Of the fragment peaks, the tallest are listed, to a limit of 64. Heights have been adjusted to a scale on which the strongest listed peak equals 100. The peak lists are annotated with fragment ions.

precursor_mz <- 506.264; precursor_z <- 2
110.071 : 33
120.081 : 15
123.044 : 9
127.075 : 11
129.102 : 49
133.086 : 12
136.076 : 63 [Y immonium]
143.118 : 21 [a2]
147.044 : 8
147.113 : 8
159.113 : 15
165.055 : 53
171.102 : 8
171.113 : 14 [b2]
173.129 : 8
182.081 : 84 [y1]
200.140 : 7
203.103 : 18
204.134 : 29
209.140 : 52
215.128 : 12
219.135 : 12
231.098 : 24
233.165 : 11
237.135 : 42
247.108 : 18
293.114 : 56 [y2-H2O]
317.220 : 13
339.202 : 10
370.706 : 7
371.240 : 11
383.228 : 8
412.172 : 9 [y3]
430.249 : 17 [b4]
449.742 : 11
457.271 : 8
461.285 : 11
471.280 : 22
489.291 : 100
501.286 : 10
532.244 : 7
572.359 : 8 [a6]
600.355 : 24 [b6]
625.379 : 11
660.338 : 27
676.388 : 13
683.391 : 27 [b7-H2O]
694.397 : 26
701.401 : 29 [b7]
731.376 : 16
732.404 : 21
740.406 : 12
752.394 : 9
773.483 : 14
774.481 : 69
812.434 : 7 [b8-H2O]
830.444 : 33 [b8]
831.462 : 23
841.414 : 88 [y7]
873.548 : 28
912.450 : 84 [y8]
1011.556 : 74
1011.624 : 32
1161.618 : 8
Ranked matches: {"VAKMGITEY": "firm"}
Calculated mass: 1010.5107 Da
Bond coverage: 6 of 8
Protein match: Isoleucine--tRNA ligase, cytoplasmic (IARS1, P41252)
Protein positions: 108-116
Observed mass: 1010.513 Da
Residues the ladder does not order: K3-M4, G5-I6

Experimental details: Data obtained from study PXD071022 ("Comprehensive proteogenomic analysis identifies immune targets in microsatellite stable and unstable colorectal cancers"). Organism(s): Homo sapiens. Conditions of this sample: material: primary tumor tissue (colon); clinical group: colorectal adenocarcinoma; extract: HLA class I peptides (W6/32 immunoprecipitation). These are peptides measured without any protease digest. What were the spectra measured on? Orbitrap Ascend.